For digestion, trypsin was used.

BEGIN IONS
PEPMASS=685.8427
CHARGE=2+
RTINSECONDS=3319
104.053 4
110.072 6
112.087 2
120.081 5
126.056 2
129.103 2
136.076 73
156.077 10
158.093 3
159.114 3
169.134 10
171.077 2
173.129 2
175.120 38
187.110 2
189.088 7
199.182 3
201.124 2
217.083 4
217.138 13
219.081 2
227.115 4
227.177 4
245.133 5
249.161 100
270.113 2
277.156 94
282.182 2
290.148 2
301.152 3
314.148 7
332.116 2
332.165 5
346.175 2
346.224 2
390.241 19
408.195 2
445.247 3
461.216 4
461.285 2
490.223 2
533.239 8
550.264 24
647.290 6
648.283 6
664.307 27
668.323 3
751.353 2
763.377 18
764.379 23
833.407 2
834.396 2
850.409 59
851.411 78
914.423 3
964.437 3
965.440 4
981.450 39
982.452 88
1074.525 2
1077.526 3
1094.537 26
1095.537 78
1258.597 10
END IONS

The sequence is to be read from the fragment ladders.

The precursor, m/z 685.8427 with charge state 2+, has neutral mass 1369.671 Da.

y ladder as read from the C-terminus, with water plus a proton (19.018) as the base:
y1 175.120: +156.102 = R
y2 290.148: +115.028 = D
y4 550.264: +260.116 = a gap that fits L/I + M(+15.99), or P + Y (order open)
y5 664.307: +114.043 = N
y6 763.377: +99.070 = V
y7 850.409: +87.032 = S
y8 981.450: +131.041 = M
y9 1094.537: +113.087 = L/I
From the final y ion to the full peptide (MH+): 276.14 = a gap that fits L/I + Y (order open)

Stepping through the b ions from the N-terminus, beginning from a proton (1.007):
b2 277.156: +276.149 = a gap that fits L/I + Y (order open)
b3 390.241: +113.085 = L/I

These singly charged ions give only part of the sequence: <276.149>LMSVN<260.116>DR. Leu and Ile weigh the same, so both are written L.

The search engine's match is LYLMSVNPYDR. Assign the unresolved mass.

276.149 Da is LY, whose residues add up to 276.147.
260.116 Da is PY, whose residues add up to 260.116.
Its calculated mass is 1369.670 Da, and the precursor gives 1369.671.

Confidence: 99%
Assignments: 104.053 [immonium M], 112.087 [immonium R-NH3], 136.076 [immonium Y], 158.093 [y1-NH3], 159.114 [internal SV-CO], 175.120 [y1], 187.110 [internal SV], 217.138 [internal LM-CO], 219.081 [internal MS], 245.133 [internal LM], 249.161 [a2], 277.156 [b2], 290.148 [y2], 301.152 [internal SVN], 332.165 [internal LMS], 390.241 [b3], 408.195 [internal YLM], 533.239 [y4-NH3], 550.264 [y4], 664.307 [y5], 763.377 [y6], 850.409 [y7], 981.450 [y8], 1094.537 [y9]